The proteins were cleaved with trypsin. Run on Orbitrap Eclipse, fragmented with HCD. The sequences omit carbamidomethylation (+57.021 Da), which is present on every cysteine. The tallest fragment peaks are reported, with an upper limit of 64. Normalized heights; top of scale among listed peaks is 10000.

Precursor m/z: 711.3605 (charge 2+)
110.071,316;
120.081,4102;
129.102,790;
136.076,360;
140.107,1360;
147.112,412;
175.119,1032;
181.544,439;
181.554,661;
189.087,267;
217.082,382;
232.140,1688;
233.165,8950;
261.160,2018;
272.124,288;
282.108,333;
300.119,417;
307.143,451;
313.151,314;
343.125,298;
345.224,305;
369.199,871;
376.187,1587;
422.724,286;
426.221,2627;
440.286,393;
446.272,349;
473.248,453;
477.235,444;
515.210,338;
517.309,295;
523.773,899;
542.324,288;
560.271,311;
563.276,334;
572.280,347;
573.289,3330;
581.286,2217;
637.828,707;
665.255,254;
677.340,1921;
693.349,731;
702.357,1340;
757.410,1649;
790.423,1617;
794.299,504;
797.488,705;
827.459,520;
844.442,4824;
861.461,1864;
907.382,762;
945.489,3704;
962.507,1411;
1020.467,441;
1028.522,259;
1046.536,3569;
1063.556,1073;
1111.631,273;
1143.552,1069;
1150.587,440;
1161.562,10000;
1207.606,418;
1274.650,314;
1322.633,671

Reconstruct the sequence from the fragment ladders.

The precursor at m/z 711.3605 with charge 2+ has a neutral mass of 1420.706 Da.

y ions: C-terminus first, starting mass water plus a proton (19.018):
y1 175.119: +156.101 = R
y2 232.140: +57.021 = G
y3 369.199: +137.059 = H
y4 426.221: +57.022 = G
y5 573.289: +147.068 = F
y ion 757.410: +184.121 = possibly A + L/I (order not shown)
y ion 844.442: +87.032 = S
y ion 945.489: +101.047 = T
y ion 1046.536: +101.047 = T
y ion 1161.562: +115.026 = D
y ion 1274.650: +113.088 = L/I
Mass difference, last y ion to MH+: 147.06 = F

From a start of one proton (1.007), the b ions read from the N-terminal end:
b2 261.160: +260.153 = possibly F + L/I (order not shown)
b3 376.187: +115.027 = D
b4 477.235: +101.048 = T

That gives FLDTTS[gap 184.121]FGHGR; these steps do not settle the rest. I and L are not distinguished.

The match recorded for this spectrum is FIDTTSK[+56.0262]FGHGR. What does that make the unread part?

The gap of 184.121 is K[+56.0262], calculated 184.121.
Its calculated mass is 1420.710 Da, and the precursor gives 1420.706.

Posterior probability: 90%
Matched peaks: 110.071 is Imm-H | 120.081 is Imm-F | 175.119 is y1 | 189.087 is TS internal | 217.082 is DT internal | 232.140 is y2 | 233.165 is a2 | 261.160 is b2 | 369.199 is y3 | 376.187 is b3 | 422.724 is y7++ | 426.221 is y4 | 473.248 is y8++ | 477.235 is b4 | 523.773 is y9++ | 560.271 is b5-H2O | 572.280 is y10-H2O++ | 573.289 is y5 | 581.286 is y10++ | 637.828 is y11++ | 702.357 is precursor-H2O++ | 757.410 is y6 | 844.442 is y7 | 945.489 is y8 | 1028.522 is y9-H2O | 1046.536 is y9 | 1143.552 is y10-H2O | 1161.562 is y10 | 1274.650 is y11